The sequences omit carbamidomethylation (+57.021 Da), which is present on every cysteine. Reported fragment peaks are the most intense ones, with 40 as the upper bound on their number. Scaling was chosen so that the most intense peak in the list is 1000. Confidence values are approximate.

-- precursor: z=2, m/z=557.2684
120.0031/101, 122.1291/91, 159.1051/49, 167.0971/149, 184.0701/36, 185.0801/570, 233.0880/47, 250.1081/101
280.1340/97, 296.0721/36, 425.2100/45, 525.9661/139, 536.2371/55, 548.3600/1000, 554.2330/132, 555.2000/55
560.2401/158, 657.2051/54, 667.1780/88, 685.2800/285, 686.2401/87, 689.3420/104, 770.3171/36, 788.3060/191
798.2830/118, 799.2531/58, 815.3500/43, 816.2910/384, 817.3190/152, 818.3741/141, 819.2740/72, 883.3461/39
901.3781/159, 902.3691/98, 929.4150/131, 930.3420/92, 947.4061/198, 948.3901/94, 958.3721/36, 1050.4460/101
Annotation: 689.3420 = y5; 818.3741 = y6 +E; 947.4061 = y7 +E; 425.2100 = b3 +R[+10.0083]EE; 554.2330 = b4 +E; 685.2800 = b5 +M; 929.4150 = b7 +MI; 536.2371 = b4-H2O; 798.2830 = b6-H2O
Candidate peptides:
  R[+10.0083]EEEMMIR[+10.0083], very high
Mods: a heavy SILAC label on R1 and a heavy SILAC label on R8 | Molecular formula: C31[13C]12H76N6[15N]8O15S2 | Calculated mass: 1112.5221 Da | Error: +0.1 ppm | Share of listed intensity explained: 21% | Backbone bonds with an ion: 6 of 7 | Protein match: Splicing factor, proline- and glutamine-rich (SFPQ, P23246) | Location: 574-581 | Protein's organism: Homo sapiens | Measured neutral mass: 1112.522 Da

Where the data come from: Taxonomy: Homo sapiens. Acquisition instrument: Orbitrap Fusion.